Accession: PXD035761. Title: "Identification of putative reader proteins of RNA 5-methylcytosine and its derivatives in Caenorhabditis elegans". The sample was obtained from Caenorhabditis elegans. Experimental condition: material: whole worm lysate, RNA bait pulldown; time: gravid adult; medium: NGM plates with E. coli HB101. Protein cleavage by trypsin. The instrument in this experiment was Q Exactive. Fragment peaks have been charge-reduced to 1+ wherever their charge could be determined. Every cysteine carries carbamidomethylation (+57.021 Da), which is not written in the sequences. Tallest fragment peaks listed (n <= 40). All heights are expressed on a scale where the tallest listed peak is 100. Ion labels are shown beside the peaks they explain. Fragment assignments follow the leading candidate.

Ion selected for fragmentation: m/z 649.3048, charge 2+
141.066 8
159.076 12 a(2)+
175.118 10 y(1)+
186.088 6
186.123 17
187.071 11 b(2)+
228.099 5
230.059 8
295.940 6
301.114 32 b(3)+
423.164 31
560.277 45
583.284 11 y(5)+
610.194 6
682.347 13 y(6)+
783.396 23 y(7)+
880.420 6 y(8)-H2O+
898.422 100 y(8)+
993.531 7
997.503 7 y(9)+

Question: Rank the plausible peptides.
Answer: GENVDTVAYSSR
Est. probability: 0.99
Other possibilities: none in contention

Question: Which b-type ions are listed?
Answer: b2 and b3.

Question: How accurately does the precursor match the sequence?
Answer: The mass error is +0.3 ppm, as the calculated m/z is 649.3046.

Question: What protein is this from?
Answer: Ceramide kinase 1 (cerk-1, Q9TZI1), residues 26 to 37.